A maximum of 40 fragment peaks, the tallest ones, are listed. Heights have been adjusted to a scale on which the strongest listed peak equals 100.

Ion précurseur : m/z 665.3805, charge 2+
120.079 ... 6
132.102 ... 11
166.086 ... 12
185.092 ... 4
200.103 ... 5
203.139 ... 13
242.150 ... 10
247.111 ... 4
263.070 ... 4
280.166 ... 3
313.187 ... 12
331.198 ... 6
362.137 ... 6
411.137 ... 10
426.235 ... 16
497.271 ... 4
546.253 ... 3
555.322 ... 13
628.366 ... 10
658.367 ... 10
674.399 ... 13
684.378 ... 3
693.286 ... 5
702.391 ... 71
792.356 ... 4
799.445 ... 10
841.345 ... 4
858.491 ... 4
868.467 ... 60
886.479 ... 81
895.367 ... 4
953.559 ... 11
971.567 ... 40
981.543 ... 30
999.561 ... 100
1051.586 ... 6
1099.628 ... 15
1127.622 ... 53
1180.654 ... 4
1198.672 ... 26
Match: SPRITFPSLQAL, low, 60% or SPRLTFPSLQAL, low, 40%
Annotation for the leading candidate:
y1: 132.10
y2: 203.14
y3: 331.20
y6: 628.37
b2: 185.09
b5: 555.32
b6: 702.39
b7: 799.45
b8: 886.48
b9: 999.56
b10: 1127.62
y3-H2O: 313.19
b6-H2O: 684.38
b8-H2O: 868.47
b9-H2O: 981.54
b11-H2O: 1180.65
a6: 674.40
a9: 971.57
a10: 1099.63
internal QA: 200.10
internal LQ: 242.15
internal PSLQ: 426.24
internal PSLQA: 497.27
imm F: 120.08

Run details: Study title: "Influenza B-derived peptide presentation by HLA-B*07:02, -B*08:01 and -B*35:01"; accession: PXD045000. Derived from Homo sapiens. Protease: none. MS instrument: Q Exactive.